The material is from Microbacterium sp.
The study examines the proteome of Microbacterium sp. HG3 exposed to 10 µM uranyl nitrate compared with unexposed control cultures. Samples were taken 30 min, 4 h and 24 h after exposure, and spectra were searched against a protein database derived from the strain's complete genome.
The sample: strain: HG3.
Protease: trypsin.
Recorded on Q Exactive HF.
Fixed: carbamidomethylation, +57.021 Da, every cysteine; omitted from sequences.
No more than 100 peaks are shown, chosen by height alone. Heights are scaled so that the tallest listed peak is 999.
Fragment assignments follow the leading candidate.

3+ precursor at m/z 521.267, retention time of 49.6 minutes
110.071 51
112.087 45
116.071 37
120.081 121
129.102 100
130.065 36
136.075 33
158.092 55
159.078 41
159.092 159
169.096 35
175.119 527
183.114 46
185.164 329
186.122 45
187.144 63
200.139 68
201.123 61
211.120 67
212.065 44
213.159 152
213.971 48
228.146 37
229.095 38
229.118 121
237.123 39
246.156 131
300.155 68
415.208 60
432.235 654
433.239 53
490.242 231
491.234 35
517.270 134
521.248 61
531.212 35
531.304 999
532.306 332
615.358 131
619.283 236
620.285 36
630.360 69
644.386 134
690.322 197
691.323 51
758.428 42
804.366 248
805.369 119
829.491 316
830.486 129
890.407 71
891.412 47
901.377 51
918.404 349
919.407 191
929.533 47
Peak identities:
| m/z | ion |
|---|---|
| 175.119 | y1 +R |
| 246.156 | y2 +A |
| 432.235 | y3 +W |
| 531.304 | y4 +V |
| 644.386 | y5 +I |
| 758.428 | y6 +N |
| 228.146 | b2 +AR |
| 490.242 | b4 +FD |
| 619.283 | b5 +E |
| 690.322 | b6 +A |
| 804.366 | b7 +N |
| 918.404 | b8 +N |
| 158.092 | y1-NH3 |
| 415.208 | y3-NH3 |
| 211.120 | b2-NH3 |
| 901.377 | b8-NH3 |
| 890.407 | a8 |
| 185.164 | internal-IV-CO |
| 213.159 | internal-IV |
| 229.095 | internal-NN |
| 112.087 | immonium R-NH3 |
| 120.081 | immonium F |
| 159.092 | immonium W |
| 433.239 | y3 isotope |
| 532.306 | y4 isotope |
| 620.285 | b5 isotope |
| 691.323 | b6 isotope |
| 805.369 | b7 isotope |
| 891.412 | a8 isotope |
| 919.407 | b8 isotope |
Plausible peptides:
* ARFDEANNIVWAR, confident, 99%
Molecular formula: C69H104N22O20; Intensity explained: 75%; Bonds covered: 10 of 12; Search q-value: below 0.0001; Precursor neutral mass: 1560.779 Da; Order not shown by the fragments: A1-R2, F3-D4